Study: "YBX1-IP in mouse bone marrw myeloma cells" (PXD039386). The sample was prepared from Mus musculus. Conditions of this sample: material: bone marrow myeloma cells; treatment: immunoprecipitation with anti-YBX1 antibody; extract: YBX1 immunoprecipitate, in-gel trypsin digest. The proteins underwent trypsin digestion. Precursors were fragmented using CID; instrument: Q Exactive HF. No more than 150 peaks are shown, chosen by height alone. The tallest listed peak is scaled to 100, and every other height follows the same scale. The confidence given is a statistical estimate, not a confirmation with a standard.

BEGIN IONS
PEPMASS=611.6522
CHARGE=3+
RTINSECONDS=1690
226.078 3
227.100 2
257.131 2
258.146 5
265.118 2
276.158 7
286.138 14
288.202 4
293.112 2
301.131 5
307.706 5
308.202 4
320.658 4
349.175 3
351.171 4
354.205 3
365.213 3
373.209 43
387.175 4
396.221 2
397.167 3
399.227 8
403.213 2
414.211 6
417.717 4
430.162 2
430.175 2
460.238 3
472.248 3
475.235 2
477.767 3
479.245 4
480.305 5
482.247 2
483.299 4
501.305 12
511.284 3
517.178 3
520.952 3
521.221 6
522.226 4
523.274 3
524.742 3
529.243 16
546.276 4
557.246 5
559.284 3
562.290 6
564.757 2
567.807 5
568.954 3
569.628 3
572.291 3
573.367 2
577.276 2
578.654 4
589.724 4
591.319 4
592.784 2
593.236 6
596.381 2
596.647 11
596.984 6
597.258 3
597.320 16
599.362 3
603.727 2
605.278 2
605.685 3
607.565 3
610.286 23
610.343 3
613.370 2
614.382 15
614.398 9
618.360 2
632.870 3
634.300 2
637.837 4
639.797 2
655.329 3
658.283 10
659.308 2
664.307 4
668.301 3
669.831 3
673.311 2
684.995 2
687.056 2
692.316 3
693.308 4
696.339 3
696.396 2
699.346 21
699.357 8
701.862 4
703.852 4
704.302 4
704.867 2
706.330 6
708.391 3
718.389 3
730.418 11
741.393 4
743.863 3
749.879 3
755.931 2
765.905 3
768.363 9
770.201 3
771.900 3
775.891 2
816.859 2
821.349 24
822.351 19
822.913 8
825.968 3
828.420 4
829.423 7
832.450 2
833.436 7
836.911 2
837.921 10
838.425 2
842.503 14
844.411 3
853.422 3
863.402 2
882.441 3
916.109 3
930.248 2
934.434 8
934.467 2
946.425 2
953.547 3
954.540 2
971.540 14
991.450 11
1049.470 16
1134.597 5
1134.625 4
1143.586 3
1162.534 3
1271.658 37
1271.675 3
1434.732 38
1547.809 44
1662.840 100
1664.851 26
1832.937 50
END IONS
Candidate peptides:
- [Carbamidomethyl]-IDIYHYELDIKPEK: likely
- ID[Carbamidomethyl]IYHYELDIKPEK: long shot
Protein match: Protein argonaute-2 (Ago2, Q8CJG0) | Observed mass: 1831.935 Da
Peak labels under the best match: 258.146 [a2]; 265.118 [internal-YE-CO]; 276.158 [y2]; 286.138 [b2]; 293.112 [internal-YE]; 301.131 [internal-YH]; 365.213 [y6²⁺]; 373.209 [y3]; 399.227 [b3]; 414.211 [internal-IYH]; 430.175 [internal-HYE]; 477.767 [y8-NH3²⁺]; 483.299 [y4-H2O]; 501.305 [y4]; 521.221 [internal-YELD]; 522.226 [internal-YELD isotope]; 529.243 [internal-DIYH]; 559.284 [y9-NH3²⁺]; 562.290 [b4]; 567.807 [y9²⁺]; 577.276 [internal-IYHY]; 593.236 [internal-YHYE]; 596.381 [y5-H2O]; 614.382 [y5]; 699.346 [b5]; 765.905 [y12-NH3²⁺]; 822.913 [y13-H2O²⁺]; 842.503 [y7]; 844.411 [b6-H2O]; 953.547 [y8-H2O]; 971.540 [y8]; 991.450 [b7]; 1134.597 [y9]; 1271.658 [y10]; 1434.732 [y11]; 1547.809 [y12]; 1662.840 [y13]; 1832.937 [precursor]